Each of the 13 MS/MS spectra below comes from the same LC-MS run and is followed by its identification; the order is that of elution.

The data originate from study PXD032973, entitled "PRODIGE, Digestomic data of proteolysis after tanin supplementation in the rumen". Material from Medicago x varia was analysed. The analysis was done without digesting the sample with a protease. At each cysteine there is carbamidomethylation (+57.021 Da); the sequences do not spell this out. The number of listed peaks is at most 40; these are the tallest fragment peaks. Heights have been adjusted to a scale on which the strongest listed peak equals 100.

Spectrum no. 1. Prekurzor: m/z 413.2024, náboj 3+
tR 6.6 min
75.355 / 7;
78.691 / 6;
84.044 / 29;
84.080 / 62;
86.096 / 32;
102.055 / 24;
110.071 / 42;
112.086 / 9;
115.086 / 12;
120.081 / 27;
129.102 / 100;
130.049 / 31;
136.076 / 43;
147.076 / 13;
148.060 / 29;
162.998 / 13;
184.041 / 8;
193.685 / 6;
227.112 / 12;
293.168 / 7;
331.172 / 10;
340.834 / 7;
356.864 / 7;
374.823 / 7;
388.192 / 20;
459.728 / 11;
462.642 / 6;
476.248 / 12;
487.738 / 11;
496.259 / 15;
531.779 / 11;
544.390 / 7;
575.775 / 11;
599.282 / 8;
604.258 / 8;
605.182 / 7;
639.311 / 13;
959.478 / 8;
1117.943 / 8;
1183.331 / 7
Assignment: SSRGPNYRTAE [99%]
Monoisotopic mass: 1236.5847 Da
Residues whose order the peaks leave open: S2-R3, P5-N6, T9-A10
Peak labels: 84.04 E-H2O immonium, 102.06 E immonium, 112.09 R-NH3 immonium, 130.05 y1-H2O, 136.08 Y immonium, 147.08 a2, 148.06 y1, 331.17 b3, 388.19 b4, 459.73 b8²⁺, 476.25 y4, 575.78 y10²⁺, 599.28 b6, 639.31 y5

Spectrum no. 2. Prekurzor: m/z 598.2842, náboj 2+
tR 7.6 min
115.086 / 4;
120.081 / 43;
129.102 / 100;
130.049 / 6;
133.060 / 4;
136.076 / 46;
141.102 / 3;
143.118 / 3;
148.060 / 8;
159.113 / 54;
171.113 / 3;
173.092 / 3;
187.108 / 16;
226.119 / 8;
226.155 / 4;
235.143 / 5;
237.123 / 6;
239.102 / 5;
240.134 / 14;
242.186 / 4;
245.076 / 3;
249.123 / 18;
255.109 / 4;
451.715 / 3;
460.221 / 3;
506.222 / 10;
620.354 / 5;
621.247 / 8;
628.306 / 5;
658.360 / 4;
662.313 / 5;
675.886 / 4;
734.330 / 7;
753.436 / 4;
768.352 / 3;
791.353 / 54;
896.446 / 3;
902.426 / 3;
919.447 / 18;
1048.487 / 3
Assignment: FEKGIDRDSE [99%]
Monoisotopic mass: 1194.5517 Da
Residues whose order the peaks leave open: F1-E2, R7-S9
Peak labels: 120.08 F immonium, 130.05 y1-H2O, 148.06 y1, 249.12 a2, 451.72 y8-NH3²⁺, 506.22 y4, 621.25 y5, 734.33 y6, 791.35 y7, 902.43 y8-NH3, 919.45 y8

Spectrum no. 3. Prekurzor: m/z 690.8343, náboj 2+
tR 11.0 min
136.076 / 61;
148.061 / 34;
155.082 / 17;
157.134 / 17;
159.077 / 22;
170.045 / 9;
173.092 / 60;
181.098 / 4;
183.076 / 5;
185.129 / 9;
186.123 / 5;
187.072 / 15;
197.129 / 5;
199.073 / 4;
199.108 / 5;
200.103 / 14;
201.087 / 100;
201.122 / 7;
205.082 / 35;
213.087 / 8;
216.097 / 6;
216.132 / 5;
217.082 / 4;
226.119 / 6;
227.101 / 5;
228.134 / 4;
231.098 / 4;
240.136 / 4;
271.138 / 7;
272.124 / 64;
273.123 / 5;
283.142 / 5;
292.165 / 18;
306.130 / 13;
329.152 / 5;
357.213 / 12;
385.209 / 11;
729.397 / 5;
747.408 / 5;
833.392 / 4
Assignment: AEAIYKAQAETGE [99%]
Monoisotopic mass: 1379.6569 Da
Residues whose order the peaks leave open: A1-E2, Y5-A7, Q8-E10
Peak labels: 136.08 Y immonium, 148.06 y1, 157.13 int(AI-CO), 159.08 int(TG), 173.09 a2, 183.08 b2-H2O, 185.13 int(AI), 187.07 y2-H2O, 200.10 int(AQ), 201.09 b2, 205.08 y2, 213.09 int(ET-H2O), 231.10 int(ET), 271.14 int(AQA), 272.12 b3, 292.17 int(YK), 306.13 y3, 357.21 a4, 385.21 b4, 729.40 b7-H2O, 747.41 b7

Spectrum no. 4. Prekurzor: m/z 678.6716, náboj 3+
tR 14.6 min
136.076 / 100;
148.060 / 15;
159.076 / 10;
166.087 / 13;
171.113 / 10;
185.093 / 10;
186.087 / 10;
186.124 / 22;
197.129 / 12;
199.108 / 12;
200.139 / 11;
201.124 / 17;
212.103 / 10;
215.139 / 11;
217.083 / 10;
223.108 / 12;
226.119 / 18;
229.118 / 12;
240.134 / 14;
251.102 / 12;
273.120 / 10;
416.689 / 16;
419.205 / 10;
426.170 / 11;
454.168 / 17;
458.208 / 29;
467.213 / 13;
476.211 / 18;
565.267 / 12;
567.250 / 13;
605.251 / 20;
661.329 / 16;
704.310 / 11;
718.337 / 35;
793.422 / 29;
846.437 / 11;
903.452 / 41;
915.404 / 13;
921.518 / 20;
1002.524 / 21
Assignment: SGGDHIHAGTVVGKLEGERD [99%]
Monoisotopic mass: 2032.9926 Da
Residues whose order the peaks leave open: S1-H5, A8-G9, G17-D20
Peak labels: 273.12 y2-NH3, 416.69 b9²⁺, 426.17 a5, 454.17 b5, 467.21 b10²⁺, 476.21 y4, 567.25 b6, 605.25 y5, 704.31 b7, 718.34 y6, 846.44 y7, 903.45 y8, 915.40 b10-H2O, 1002.52 y9

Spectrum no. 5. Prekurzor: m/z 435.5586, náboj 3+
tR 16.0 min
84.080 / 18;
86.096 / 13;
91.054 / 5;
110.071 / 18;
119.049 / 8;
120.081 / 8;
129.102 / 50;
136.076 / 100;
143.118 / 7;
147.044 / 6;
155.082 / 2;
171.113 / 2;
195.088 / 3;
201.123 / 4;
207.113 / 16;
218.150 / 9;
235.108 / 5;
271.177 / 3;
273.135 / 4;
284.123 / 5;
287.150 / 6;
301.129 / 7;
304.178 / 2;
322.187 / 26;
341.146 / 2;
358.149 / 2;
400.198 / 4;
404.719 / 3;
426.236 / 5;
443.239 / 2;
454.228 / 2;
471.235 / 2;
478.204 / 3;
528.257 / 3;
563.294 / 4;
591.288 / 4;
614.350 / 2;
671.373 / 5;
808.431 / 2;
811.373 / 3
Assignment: YAVYHGPEGLKA [90%]
Monoisotopic mass: 1303.6561 Da
Residues whose order the peaks leave open: Y1-A2, V3-Y4, P7-L10, K11-A12
Peak labels: 84.08 K-NH3 immonium, 86.10 L/I immonium, 110.07 H immonium, 136.08 Y immonium, 143.12 int(AV-CO), 155.08 int(GP), 171.11 int(AV), 195.09 int(HG), 201.12 y2-NH3, 207.11 a2, 218.15 y2, 235.11 b2, 273.14 int(YH-CO), 284.12 int(GPE), 301.13 int(YH), 341.15 int(GPEG), 358.15 int(YHG), 400.20 int(VYH), 404.72 y8²⁺, 471.24 int(AVYH), 614.35 y6, 671.37 y7, 808.43 y8

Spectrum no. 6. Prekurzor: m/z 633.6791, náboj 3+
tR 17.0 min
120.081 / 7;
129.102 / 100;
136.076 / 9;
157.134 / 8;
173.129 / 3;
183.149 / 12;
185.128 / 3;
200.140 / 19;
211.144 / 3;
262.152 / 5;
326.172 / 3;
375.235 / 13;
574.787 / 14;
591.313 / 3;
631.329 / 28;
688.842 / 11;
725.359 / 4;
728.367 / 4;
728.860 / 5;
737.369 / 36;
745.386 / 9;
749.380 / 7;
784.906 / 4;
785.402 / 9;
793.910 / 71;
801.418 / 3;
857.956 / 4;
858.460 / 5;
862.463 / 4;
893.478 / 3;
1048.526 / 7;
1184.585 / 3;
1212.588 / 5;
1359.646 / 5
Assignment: LAKPIDGRGEISASESRL [99%]
Monoisotopic mass: 1898.0221 Da
Residues whose order the peaks leave open: G7-R8, G9-E10, S12-A13, S14-E15, S16-L18
Peak labels: 157.13 a2, 183.15 int(PI-CO), 185.13 b2, 200.14 int(AK), 211.14 int(PI), 326.17 int(PID), 375.24 y3, 591.31 y5, 631.33 y12²⁺, 688.84 y13²⁺, 745.39 y14²⁺, 749.38 y7, 784.91 y15-H2O²⁺, 785.40 y15-NH3²⁺, 793.91 y15²⁺, 857.96 y16²⁺, 858.46 y16²⁺ M+1, 862.46 y8, 893.48 y17²⁺, 1048.53 y10, 1359.65 y13-NH3

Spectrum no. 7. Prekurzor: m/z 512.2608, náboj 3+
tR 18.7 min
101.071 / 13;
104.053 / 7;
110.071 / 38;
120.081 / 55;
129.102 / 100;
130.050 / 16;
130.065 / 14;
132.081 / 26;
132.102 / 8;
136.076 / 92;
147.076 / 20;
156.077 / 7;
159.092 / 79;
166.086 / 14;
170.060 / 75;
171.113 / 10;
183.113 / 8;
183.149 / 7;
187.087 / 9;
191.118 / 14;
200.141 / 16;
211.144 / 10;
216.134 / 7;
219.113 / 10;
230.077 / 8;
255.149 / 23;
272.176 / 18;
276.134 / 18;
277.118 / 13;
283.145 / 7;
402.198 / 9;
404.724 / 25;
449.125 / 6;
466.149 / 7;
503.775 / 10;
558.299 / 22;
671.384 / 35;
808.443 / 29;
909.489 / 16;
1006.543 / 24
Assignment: WLNDPTHIRPSAQ [99%]
Monoisotopic mass: 1533.7688 Da
Residues whose order the peaks leave open: W1-D4, P10-A12
Peak labels: 101.07 Q immonium, 110.07 H immonium, 130.05 y1-NH3, 147.08 y1, 159.09 W immonium, 272.18 a2, 402.20 y4, 404.72 y7²⁺, 503.78 y9²⁺, 558.30 y5, 671.38 y6, 808.44 y7, 909.49 y8, 1006.54 y9

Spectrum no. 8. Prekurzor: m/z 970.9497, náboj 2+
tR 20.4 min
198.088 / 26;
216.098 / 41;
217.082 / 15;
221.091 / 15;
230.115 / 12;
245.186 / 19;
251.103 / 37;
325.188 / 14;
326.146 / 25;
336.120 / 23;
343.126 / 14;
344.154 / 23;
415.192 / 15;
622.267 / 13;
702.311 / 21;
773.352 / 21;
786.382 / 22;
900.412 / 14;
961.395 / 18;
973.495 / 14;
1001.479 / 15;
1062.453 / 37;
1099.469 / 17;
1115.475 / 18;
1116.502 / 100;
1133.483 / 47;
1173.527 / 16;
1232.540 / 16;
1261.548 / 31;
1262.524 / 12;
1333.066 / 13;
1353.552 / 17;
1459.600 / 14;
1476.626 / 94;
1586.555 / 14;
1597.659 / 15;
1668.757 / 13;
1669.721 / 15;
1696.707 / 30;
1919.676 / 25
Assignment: NTQATNRNTDGSTDYGIL [99%]
Monoisotopic mass: 1939.8872 Da
Residues whose order the peaks leave open: N1-T2, T5-R7, S12-D14, Y15-G16
Peak labels: 198.09 b2-H2O, 216.10 b2, 217.08 int(TD), 221.09 int(YG), 245.19 y2, 326.15 b3-H2O, 336.12 int(DYG), 344.15 b3, 415.19 b4, 622.27 b12-NH3²⁺, 786.38 b7, 900.41 b8, 1001.48 b9, 1099.47 b10-NH3, 1116.50 b10, 1173.53 b11, 1459.60 b14-NH3, 1476.63 b14, 1696.71 b16

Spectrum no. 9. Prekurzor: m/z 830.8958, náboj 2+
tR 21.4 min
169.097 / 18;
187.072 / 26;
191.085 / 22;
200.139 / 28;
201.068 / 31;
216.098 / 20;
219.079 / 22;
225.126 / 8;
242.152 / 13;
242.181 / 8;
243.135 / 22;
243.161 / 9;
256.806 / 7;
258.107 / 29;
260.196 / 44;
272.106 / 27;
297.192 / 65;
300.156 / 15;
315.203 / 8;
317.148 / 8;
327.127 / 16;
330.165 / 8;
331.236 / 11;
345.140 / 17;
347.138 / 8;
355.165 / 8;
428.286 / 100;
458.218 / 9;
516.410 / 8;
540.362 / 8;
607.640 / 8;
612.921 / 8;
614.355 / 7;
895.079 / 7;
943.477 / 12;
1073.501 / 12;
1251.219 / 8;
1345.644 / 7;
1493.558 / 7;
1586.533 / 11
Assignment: MSAGELESGNAGEPAKL [90%]
Monoisotopic mass: 1659.7774 Da
Residues whose order the peaks leave open: M1-S2, A3-G4, E5-E7, S8-A11, G12-E13, K16-L17
Peak labels: 169.10 int(PA), 187.07 int(GE), 191.09 a2, 200.14 int(AK), 201.07 b2-H2O, 216.10 int(SAG), 219.08 b2, 243.14 int(EL), 258.11 int(AGE), 260.20 y2, 272.11 b3-H2O, 297.19 int(PAK), 300.16 int(GEL), 330.17 int(LES), 331.24 y3, 345.14 int(SAGE), 347.14 b4, 428.29 y4, 614.36 y6, 943.48 y10

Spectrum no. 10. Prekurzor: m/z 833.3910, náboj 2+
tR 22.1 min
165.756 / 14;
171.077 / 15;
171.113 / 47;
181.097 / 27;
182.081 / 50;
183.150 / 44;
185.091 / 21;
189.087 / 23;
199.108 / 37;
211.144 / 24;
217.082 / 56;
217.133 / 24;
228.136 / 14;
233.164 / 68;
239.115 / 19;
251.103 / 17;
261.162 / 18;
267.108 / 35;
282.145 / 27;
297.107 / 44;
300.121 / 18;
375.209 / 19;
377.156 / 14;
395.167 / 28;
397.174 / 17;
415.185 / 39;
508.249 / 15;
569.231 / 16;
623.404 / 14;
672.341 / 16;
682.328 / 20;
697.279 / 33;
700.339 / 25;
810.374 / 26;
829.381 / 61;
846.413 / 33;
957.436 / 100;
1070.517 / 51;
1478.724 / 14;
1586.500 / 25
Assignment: FINSTHEQLPTTDY [99%]
Monoisotopic mass: 1664.7682 Da
Residues whose order the peaks leave open: F1-I2, S4-H6, P10-T12
Peak labels: 182.08 y1, 233.16 a2, 261.16 b2, 297.11 y2, 375.21 b3, 377.16 int(HEQ-H2O), 395.17 int(HEQ), 415.19 int(PTTD), 508.25 int(HEQL), 672.34 a6, 682.33 b6-H2O, 700.34 b6, 829.38 b7, 957.44 b8, 1070.52 b9

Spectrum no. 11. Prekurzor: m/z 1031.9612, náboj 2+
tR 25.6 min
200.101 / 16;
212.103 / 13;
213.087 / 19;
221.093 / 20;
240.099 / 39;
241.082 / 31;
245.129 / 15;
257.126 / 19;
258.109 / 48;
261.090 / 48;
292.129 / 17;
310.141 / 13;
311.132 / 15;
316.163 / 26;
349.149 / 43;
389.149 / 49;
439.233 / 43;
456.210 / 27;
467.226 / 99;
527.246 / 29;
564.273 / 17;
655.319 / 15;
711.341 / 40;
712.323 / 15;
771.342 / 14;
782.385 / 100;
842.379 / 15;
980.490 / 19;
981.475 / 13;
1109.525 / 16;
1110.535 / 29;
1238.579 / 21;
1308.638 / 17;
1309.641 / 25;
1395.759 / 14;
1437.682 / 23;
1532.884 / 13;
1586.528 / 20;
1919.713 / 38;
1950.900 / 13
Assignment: TDIHPFAPTEQAQGYQEM [90%]
Monoisotopic mass: 2061.9102 Da
Residues whose order the peaks leave open: T1-H4, P8-T9, Q11-A12, Q13-M18
Peak labels: 257.13 int(AQG), 261.09 y2-H2O, 316.16 int(PFA), 349.15 int(QGY), 389.15 y3-H2O, 439.23 a4, 456.21 int(PTEQ), 467.23 b4, 527.25 int(PTEQA), 564.27 b5, 711.34 b6, 782.39 b7, 980.49 b9, 1109.53 b10, 1308.64 b12, 1309.64 b12 M+1

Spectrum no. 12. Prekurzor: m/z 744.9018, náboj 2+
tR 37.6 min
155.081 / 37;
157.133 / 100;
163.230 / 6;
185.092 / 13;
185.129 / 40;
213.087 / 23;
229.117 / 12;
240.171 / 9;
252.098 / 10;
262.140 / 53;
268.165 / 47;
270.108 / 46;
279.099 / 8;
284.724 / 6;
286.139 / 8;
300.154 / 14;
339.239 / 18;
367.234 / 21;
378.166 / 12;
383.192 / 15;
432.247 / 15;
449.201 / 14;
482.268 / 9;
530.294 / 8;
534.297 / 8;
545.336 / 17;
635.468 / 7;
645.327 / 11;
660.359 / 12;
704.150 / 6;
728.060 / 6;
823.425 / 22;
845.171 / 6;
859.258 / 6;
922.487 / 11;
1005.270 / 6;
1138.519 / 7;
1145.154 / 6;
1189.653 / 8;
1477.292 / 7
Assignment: AIDPGLVYDLGIKD [99%]
Monoisotopic mass: 1487.7872 Da
Residues whose order the peaks leave open: A1-I2, P4-L6, G11-I12, K13-D14
Peak labels: 155.08 int(PG), 157.13 a2, 185.09 int(DP-CO), 185.13 b2, 213.09 int(DP), 229.12 int(ID), 262.14 y2, 268.17 int(PGL), 270.11 int(DPG), 279.10 int(YD), 286.14 int(DLG), 300.15 b3, 367.23 int(PGLV), 378.17 int(VYD), 383.19 int(IDPG), 432.25 y4, 449.20 int(YDLG), 545.34 y5, 645.33 int(PGLVYD), 660.36 y6, 823.43 y7, 922.49 y8, 1189.65 y11

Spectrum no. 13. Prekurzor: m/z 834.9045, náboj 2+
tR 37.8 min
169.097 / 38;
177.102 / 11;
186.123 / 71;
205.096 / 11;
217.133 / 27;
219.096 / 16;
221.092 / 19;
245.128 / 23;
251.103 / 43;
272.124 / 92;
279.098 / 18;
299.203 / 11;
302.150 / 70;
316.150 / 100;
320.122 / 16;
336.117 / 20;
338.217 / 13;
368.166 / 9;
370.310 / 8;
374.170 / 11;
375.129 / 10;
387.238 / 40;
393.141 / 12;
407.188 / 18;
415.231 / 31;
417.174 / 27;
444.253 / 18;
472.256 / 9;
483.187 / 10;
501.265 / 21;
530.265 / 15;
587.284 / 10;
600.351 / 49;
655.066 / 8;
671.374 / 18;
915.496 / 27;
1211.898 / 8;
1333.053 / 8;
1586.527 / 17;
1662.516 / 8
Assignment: VGDYGFDPFGLGKPAE [90%]
Monoisotopic mass: 1667.7831 Da
Residues whose order the peaks leave open: V1-D3, Y4-D7, P8-F9, G10-L11, A15-E16
Peak labels: 219.10 y2, 272.12 b3, 302.15 int(PFG), 316.15 y3, 320.12 int(GFD), 336.12 int(GDY), 393.14 int(GDYG), 415.23 int(PFGL), 417.17 b4-H2O, 444.25 y4, 472.26 int(PFGLG), 483.19 int(DYGF), 501.27 y5, 600.35 int(PFGLGK), 671.37 y7, 915.50 y9